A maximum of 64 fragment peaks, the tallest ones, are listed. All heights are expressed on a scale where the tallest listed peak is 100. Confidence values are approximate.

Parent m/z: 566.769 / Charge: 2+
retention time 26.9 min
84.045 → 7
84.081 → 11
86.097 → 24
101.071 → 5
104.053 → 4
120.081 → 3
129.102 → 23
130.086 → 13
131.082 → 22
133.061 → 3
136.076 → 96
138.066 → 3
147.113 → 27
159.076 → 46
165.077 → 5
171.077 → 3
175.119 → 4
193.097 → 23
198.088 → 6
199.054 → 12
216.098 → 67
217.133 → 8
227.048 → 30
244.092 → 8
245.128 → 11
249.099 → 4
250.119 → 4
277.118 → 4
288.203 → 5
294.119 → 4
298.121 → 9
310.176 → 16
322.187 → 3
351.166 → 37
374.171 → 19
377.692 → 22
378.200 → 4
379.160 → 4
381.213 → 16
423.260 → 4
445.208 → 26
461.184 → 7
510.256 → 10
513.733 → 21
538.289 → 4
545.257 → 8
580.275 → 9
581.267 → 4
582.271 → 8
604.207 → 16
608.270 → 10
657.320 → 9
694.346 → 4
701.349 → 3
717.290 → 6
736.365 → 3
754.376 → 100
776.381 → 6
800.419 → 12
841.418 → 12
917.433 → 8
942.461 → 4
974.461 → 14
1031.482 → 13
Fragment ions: 147.113 y1, 310.176 y2, 381.213 y3, 510.256 y4, 657.320 y5, 754.376 y6, 377.692 y6^2, 917.433 y7, 974.461 y8, 1031.482 y9, 159.076 b2, 216.098 b3, 379.160 b4, 129.102 y1-H2O, 130.086 y1-NH3, 736.365 y6-H2O, 198.088 b3-H2O, 131.082 a2, 351.166 a4, 217.133 int. PF-CO, 245.128 int. PF, 277.118 int. FE, 374.171 int. PFE, 445.208 int. PFEA, 608.270 int. PFEAY, 84.045 immonium E-H2O, 84.081 immonium K-NH3, 120.081 immonium F, 136.076 immonium Y
Possible sequences:
1. TGGYPFEAYK, 0.99
Chemical formula: C54H73N11O16; Calculated mass: 1131.5237 Da; Intensity explained: 70%; Cleavages seen: 9 of 9; Precursor neutral mass: 1131.523 Da; Order not fixed by the main ion series: none

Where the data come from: In terms of species, the sample is from Homo sapiens. Sample details: run type: fraction series; strain: Hep3B; material: cells; health: hepatocellular carcinoma; method: Q Exactive, data-dependent LC-MS/MS; fraction: fraction 1. Frag. method: HCD.